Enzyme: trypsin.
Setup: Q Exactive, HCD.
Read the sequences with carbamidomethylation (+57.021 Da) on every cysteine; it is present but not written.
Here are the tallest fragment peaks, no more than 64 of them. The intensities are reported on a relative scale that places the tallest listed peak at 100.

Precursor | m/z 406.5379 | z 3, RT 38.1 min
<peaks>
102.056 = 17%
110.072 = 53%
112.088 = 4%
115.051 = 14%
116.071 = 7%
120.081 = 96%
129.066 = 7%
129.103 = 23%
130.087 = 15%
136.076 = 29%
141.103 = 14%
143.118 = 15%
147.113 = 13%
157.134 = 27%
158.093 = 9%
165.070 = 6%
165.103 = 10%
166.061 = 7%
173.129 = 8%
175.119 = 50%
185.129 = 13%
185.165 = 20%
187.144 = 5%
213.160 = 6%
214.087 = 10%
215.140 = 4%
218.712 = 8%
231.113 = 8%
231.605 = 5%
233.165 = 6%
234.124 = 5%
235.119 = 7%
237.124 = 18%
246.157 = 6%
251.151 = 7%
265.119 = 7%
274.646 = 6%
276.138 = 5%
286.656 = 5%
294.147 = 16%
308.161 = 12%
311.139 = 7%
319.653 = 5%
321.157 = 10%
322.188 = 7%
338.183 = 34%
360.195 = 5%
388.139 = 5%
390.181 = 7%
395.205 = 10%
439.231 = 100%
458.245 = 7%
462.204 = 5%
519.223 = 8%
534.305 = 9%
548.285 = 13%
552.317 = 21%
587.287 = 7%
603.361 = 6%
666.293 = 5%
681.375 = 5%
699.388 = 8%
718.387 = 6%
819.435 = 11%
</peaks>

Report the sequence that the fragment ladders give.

Given a precursor m/z of 406.5379 and a charge of 3+, the neutral mass equals 1216.592 Da.

y ions, from the C-terminus, starting at water plus a proton (19.018):
y1 175.119: +156.101 = R
y2 338.183: +163.064 = Y
y3 439.231: +101.048 = T
y4 552.317: +113.086 = L/I
y5 699.388: +147.071 = F
End of the y ladder to MH+: 518.21 = an unread stretch

b series, read from the N-terminus, starting from a proton (1.007):
b(n) 390.181: +389.174 = an unread stretch
b(n) 519.223: +129.042 = E
b(n) 666.293: +147.070 = F

Result: <gap 389.174>EFLTYR, incomplete where a mass is shown. I and L are not distinguished.

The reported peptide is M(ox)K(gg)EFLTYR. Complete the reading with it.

The gap of 389.174 is M(ox)K(gg), calculated 389.173.
The peptide's calculated mass is 1216.591 Da.

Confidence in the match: 99%
Assignments: E immonium = 102.056; R-NH3 immonium = 112.088; F immonium = 120.081; Y immonium = 136.076; y(1)-NH3+ = 158.093; y(1)+ = 175.119; int(LT-CO) = 187.144; int(LT) = 215.140; int(TY-CO) = 237.124; int(TY) = 265.119; y(2)-NH3+ = 321.157; y(2)+ = 338.183; b(2)+ = 390.181; y(3)+ = 439.231; b(3)+ = 519.223; y(4)-H2O+ = 534.305; y(4)+ = 552.317; b(4)+ = 666.293; y(5)-H2O+ = 681.375; y(5)+ = 699.388